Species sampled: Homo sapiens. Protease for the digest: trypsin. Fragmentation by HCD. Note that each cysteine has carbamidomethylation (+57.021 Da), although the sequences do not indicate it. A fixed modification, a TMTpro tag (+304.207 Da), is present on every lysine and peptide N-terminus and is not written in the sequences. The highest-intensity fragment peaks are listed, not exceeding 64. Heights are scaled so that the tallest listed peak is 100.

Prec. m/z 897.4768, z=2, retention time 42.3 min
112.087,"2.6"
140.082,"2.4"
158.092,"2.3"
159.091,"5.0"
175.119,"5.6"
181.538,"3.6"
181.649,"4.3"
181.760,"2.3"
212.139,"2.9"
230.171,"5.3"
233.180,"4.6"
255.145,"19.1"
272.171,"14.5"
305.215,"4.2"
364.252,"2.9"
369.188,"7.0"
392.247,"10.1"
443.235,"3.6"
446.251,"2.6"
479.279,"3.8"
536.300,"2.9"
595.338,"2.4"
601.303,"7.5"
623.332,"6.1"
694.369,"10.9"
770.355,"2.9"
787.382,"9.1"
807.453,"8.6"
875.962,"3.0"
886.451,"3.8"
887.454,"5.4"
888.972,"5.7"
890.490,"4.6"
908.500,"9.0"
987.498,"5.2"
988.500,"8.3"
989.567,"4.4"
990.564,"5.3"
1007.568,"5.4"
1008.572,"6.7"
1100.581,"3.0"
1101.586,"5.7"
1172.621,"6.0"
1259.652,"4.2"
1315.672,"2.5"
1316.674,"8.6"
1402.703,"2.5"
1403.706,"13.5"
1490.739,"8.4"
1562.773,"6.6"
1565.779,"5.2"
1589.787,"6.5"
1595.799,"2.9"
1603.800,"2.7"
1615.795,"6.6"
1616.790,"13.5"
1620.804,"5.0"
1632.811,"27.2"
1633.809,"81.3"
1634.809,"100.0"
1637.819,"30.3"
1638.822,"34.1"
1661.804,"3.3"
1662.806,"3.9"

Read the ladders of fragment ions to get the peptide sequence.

Precursor m/z 897.4768, charge 2+, neutral mass 1792.939 Da.

Reading from the C-terminal end, the y series starts at water plus a proton (19.018):
y1 175.119: +156.101 = R
y2 272.171: +97.052 = P
y4 443.235: +171.064 = a gap, perhaps G + N
y6 601.303: +158.068 = a gap, perhaps A + S, or G + T
y7 787.382: +186.079 = W
y8 886.451: +99.069 = V
y9 987.498: +101.047 = T
y10 1100.581: +113.083 = L/I
y? 1315.672: +215.091 = a gap, perhaps N + T, or Q + S
y? 1402.703: +87.031 = S
End of the y ladder to MH+: 391.24 = S with the terminal +304.21

Starting from a proton (1.007), the b series reads from the N-terminus:
b1 392.247: +391.240 = S with the terminal +304.21
b2 479.279: +87.032 = S
b3 536.300: +57.021 = G
b4 623.332: +87.032 = S
b5 694.369: +71.037 = A
b6 807.453: +113.084 = L/I
b7 908.500: +101.047 = T
b8 1007.568: +99.068 = V

These singly charged ions give only part of the sequence: SSGSALTVW<gap 158.068><gap 171.064>PR. Mass does not tell L from I, so L stands for either.

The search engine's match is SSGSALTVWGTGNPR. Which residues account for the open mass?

158.068 Da is GT, whose residues add up to 158.069.
171.064 Da is GN, whose residues add up to 171.064.
Its calculated mass is 1792.939 Da, and the precursor gives 1792.939.

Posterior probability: 99%
Identified fragments: 112.087 is imm. R-NH3, 158.092 is y1-NH3, 159.091 is imm. W, 175.119 is y1, 255.145 is y2-NH3, 272.171 is y2, 305.215 is cleaved tag, 364.252 is a1, 369.188 is y3-NH3, 392.247 is b1, 443.235 is y4, 479.279 is b2, 536.300 is b3, 595.338 is a4, 601.303 is y6, 623.332 is b4, 694.369 is b5, 770.355 is y7-NH3, 787.382 is y7, 807.453 is b6, 886.451 is y8, 890.490 is b7-H2O, 908.500 is b7, 987.498 is y9, 1007.568 is b8, 1008.572 is b8 isotope, 1100.581 is y10, 1315.672 is y13, 1402.703 is y14